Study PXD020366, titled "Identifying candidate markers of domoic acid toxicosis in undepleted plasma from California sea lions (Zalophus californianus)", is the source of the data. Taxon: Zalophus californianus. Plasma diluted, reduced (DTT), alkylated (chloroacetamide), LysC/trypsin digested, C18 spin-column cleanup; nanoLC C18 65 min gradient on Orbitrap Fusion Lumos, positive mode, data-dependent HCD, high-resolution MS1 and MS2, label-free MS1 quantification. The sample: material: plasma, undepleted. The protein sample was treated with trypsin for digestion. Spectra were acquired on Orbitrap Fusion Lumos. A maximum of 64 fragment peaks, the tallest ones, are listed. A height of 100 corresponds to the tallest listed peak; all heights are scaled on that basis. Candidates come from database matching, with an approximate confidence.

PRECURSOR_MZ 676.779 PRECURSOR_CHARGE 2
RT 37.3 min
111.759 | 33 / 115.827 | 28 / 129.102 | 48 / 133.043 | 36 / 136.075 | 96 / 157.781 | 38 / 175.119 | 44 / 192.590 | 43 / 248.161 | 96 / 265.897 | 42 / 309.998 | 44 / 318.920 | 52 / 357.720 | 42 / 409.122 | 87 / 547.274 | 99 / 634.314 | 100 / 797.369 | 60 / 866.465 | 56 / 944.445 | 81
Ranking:
1. C[Carbamidomethyl]TM[Oxidation]FYSPSDTK, secure, 99%
Monoisotopic mass: 1351.5424 Da
Intensity explained: 54%
Species: Zalophus californianus
Measured neutral mass: 1351.543 Da
Order not shown by the fragments: C1-M3, Y5-S6, P7-D9, T10-K11
Peaks accounted for:
111.759 | 33 [unknown] / 115.827 | 28 [unknown] / 129.102 | 48 [y1-H2O] / 133.043 | 36 [a1] / 136.075 | 96 [imm. Y] / 157.781 | 38 [unknown] / 175.119 | 44 [unknown] / 192.590 | 43 [unknown] / 248.161 | 96 [y2] / 265.897 | 42 [unknown] / 309.998 | 44 [unknown] / 318.920 | 52 [unknown] / 357.720 | 42 [unknown] / 409.122 | 87 [b3] / 547.274 | 99 [y5] / 634.314 | 100 [unknown] / 797.369 | 60 [y7] / 866.465 | 56 [unknown] / 944.445 | 81 [y8]